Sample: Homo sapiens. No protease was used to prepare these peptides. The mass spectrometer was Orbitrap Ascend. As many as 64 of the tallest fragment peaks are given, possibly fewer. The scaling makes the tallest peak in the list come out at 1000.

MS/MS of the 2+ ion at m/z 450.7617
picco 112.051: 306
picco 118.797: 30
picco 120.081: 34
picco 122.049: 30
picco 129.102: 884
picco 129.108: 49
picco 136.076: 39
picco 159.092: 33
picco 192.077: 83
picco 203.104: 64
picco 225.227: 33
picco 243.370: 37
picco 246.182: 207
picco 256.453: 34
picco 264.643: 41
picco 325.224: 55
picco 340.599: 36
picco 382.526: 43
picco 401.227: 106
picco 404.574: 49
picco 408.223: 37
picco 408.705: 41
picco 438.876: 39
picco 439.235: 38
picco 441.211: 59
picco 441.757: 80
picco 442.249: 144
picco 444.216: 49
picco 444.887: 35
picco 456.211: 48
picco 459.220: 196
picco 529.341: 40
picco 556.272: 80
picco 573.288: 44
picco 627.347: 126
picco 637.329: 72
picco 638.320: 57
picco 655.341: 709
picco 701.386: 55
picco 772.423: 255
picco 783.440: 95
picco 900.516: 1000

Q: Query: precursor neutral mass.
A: From (m/z − 1.00728) × 2 we get 899.509 Da.

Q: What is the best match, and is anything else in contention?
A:
#1 KADGSPVKV | firm, 99%

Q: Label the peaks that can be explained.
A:
| m/z | ion |
|---|---|
| 246.18 | y2 |
| 529.34 | y5 |
| 701.39 | y7 |
| 772.42 | y8 |
| 459.22 | b5 |
| 556.27 | b6 |
| 655.34 | b7 |
| 783.44 | b8 |
| 441.21 | b5-H2O |
| 637.33 | b7-H2O |
| 638.32 | b7-NH3 |
| 627.35 | a7 |
| 441.76 | precursor-H2O++ |
| 442.25 | precursor-NH3++ |
| 900.52 | precursor |
| 325.22 | PVK internal |

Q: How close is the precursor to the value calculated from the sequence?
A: The calculated m/z comes out at 450.7611, for an error of +1.3 ppm.